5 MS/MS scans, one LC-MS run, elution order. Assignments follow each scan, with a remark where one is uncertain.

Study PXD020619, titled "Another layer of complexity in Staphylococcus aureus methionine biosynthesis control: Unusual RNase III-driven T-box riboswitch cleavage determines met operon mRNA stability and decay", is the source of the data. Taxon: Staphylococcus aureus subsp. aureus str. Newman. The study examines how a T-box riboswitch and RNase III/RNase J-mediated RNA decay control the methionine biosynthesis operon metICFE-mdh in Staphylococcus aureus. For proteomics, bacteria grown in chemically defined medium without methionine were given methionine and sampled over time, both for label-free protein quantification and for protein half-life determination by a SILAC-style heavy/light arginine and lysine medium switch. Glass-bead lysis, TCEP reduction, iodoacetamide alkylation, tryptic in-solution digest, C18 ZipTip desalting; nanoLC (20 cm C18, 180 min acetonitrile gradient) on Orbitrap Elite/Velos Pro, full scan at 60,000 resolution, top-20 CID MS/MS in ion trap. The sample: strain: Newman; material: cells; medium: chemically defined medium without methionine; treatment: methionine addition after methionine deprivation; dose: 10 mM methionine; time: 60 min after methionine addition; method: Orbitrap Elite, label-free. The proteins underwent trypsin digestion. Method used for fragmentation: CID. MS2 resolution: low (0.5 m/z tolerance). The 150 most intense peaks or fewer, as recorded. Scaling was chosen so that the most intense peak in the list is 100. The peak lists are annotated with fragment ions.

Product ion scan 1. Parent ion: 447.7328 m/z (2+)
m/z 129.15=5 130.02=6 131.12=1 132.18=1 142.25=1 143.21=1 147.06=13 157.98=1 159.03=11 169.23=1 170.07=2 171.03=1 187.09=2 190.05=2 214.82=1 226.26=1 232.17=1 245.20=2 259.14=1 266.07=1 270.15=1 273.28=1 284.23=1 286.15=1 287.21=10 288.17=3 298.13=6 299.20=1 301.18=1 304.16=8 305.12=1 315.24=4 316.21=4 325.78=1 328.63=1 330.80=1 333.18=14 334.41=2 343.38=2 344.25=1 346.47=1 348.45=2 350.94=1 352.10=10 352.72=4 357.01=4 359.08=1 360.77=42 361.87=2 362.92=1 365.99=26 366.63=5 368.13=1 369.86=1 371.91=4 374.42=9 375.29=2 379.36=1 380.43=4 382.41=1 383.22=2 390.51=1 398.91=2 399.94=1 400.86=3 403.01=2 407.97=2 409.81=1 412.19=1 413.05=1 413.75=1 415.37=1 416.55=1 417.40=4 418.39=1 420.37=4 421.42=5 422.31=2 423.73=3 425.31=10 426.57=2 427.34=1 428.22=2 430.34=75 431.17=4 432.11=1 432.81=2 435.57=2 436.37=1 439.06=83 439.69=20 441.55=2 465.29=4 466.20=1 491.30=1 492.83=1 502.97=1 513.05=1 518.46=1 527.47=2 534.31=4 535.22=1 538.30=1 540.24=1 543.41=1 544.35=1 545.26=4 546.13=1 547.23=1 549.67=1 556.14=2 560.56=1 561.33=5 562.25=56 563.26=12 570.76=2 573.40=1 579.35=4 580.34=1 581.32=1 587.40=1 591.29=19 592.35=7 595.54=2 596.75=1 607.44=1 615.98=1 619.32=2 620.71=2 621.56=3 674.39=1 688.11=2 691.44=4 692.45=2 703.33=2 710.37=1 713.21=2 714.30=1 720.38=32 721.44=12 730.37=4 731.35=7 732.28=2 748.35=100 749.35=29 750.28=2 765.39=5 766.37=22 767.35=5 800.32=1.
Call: no peptide assigned

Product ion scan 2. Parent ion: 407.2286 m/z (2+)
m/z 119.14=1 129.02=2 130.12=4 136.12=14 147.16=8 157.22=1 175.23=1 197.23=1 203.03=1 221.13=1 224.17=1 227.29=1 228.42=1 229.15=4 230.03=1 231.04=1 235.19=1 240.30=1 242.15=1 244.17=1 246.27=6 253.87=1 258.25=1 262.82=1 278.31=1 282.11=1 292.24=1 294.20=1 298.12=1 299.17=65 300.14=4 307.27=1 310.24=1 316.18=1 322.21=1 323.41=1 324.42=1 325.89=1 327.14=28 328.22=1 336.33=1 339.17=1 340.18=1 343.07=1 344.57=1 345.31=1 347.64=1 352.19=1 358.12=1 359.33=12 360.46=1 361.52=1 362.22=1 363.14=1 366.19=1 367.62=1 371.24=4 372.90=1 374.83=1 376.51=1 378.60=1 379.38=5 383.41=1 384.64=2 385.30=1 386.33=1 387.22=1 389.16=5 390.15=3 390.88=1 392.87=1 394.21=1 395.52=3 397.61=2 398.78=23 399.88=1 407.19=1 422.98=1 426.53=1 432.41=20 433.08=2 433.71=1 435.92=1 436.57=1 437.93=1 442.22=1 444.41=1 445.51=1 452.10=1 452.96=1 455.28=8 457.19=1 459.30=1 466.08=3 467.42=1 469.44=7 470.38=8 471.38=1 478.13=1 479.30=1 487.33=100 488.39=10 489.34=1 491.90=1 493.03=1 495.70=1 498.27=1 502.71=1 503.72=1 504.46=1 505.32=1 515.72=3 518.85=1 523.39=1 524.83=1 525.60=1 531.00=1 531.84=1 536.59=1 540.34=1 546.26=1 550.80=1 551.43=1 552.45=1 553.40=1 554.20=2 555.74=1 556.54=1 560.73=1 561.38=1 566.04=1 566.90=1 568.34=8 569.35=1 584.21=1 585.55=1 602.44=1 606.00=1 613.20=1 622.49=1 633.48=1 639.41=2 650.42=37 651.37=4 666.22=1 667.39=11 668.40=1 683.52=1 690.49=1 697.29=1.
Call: unknown

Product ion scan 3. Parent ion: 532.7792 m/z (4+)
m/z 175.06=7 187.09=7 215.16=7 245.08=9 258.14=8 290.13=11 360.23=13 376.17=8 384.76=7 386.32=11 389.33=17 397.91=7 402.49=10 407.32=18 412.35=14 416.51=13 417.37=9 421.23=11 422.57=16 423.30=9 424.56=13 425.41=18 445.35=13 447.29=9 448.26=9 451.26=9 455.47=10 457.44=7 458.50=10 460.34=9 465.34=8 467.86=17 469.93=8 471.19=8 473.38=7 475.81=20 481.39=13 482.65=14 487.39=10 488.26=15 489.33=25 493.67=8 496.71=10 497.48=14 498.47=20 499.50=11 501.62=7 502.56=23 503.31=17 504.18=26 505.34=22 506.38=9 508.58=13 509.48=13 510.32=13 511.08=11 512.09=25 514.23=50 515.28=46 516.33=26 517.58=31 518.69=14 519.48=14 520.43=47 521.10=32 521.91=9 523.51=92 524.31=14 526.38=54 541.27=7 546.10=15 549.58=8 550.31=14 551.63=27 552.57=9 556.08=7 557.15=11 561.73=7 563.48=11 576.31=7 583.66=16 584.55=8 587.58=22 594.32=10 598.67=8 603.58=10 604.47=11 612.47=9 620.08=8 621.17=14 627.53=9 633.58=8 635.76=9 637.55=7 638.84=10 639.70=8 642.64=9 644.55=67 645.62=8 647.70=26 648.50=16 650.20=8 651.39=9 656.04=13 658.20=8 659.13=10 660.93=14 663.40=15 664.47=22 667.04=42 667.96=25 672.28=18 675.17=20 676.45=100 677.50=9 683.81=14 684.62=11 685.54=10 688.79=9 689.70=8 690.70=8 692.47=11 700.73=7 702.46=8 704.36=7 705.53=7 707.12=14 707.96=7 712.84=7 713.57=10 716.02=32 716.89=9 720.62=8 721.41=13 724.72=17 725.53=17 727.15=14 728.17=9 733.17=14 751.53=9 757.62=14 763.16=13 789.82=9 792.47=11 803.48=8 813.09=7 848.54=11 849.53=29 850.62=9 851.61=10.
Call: no peptide assigned

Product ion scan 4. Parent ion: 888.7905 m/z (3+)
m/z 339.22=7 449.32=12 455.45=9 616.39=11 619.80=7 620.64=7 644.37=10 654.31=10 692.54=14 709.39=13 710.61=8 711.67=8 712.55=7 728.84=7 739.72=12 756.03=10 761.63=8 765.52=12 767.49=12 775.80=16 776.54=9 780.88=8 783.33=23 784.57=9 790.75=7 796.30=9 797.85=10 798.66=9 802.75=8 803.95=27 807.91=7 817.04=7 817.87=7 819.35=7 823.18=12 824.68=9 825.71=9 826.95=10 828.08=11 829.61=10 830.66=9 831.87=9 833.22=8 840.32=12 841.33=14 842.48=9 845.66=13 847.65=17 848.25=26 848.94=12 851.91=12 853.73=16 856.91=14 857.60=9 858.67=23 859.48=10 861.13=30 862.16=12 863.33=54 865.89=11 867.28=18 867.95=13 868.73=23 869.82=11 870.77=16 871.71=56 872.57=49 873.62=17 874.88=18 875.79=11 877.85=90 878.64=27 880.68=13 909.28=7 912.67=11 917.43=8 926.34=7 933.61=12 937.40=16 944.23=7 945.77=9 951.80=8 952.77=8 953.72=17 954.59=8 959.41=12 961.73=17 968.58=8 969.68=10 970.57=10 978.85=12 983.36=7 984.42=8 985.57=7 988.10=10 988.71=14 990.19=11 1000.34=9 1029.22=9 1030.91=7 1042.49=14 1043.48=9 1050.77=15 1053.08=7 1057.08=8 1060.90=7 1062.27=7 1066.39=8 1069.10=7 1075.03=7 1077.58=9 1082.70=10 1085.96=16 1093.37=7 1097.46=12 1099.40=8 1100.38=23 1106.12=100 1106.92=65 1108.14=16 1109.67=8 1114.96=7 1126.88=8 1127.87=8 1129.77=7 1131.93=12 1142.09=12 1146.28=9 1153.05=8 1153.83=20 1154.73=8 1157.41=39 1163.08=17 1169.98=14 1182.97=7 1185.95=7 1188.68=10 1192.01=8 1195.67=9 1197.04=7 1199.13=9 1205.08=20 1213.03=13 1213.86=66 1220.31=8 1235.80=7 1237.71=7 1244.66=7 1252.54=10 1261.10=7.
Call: not identified

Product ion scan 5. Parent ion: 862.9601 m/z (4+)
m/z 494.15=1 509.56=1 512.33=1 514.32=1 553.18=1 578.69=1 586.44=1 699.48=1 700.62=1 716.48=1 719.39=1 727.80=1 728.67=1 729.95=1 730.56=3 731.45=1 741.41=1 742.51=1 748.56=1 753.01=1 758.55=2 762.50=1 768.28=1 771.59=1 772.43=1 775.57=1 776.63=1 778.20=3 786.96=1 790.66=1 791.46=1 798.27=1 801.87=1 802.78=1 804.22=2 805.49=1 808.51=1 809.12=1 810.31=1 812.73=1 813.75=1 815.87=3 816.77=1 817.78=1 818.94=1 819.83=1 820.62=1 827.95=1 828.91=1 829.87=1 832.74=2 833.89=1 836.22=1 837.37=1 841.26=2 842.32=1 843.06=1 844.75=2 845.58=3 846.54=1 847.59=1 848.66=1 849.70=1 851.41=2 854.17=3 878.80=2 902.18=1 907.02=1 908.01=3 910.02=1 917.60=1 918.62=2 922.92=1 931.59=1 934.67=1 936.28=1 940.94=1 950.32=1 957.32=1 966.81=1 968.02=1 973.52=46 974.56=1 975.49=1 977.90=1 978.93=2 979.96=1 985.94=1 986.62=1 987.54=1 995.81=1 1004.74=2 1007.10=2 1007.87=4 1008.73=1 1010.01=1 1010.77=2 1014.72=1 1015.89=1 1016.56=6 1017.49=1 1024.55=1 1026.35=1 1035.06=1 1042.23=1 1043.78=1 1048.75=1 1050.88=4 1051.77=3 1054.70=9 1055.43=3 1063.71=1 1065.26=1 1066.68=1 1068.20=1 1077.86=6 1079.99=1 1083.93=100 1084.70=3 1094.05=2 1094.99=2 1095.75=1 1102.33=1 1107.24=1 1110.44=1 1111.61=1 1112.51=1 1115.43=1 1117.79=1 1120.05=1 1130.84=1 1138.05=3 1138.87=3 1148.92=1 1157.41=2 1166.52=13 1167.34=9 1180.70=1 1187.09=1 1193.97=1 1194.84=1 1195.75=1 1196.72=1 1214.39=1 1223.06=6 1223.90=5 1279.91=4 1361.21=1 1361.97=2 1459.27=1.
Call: unidentified